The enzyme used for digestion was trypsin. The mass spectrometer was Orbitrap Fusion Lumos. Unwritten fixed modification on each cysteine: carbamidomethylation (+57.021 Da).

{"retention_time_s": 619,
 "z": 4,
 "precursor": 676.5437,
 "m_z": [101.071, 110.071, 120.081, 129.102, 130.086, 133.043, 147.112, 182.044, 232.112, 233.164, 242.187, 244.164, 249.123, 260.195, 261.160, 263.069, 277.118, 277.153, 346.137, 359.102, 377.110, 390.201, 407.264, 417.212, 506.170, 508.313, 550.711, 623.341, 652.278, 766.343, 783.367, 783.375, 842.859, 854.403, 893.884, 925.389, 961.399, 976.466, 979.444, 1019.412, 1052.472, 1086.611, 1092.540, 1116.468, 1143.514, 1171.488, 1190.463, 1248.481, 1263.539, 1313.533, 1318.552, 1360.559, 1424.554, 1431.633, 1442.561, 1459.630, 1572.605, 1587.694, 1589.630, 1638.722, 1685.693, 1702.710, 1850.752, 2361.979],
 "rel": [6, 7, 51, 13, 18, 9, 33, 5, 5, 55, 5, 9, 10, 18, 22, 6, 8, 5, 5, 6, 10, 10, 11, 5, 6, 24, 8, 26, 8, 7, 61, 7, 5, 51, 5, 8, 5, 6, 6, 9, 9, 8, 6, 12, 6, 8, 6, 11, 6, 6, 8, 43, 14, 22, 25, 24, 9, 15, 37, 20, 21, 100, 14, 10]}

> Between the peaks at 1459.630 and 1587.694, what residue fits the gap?
With a residue mass of 128.059, glutamine (Q) matches the gap of 128.064.

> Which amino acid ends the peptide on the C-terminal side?
K = lysine.

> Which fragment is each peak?
y1 +K 147.112 | y2 +I 260.195 | y3 +F 407.264 | y4 +T 508.313 | y5 +D 623.341 | y6 +C 783.367 | y7 +A 854.403 | y9 +DM[Oxidation] 1116.468 | b2 +LF 261.160 | b3 +E 390.201 | b10++ 652.278 | b11 +G 1360.559 | b12 +V 1459.630 | b13 +Q 1587.694 | b14 +D 1702.710 | b15++ +M[Oxidation] 925.389 | y1-H2O 129.102 | y1-NH3 130.086 | y2-H2O 242.187 | y6-NH3 766.343 | y9-CH4SO 1052.472 | b14-CH4SO 1638.722 | b14-NH3 1685.693 | b14-H2O++ 842.859 | a2 233.164 | a12 1431.633 | int TF 249.123 | int DM[Oxidation] 263.069 | int FE 277.118 | int CDT-H2O 359.102 | int CDT 377.110 | Imm-Q 101.071 | Imm-H 110.071 | Imm-F 120.081 | Imm-C(cam) 133.043

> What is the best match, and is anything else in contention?
LFEFM[Oxidation]HETHDGVQDM[Oxidation]ACDTFIK (0.99)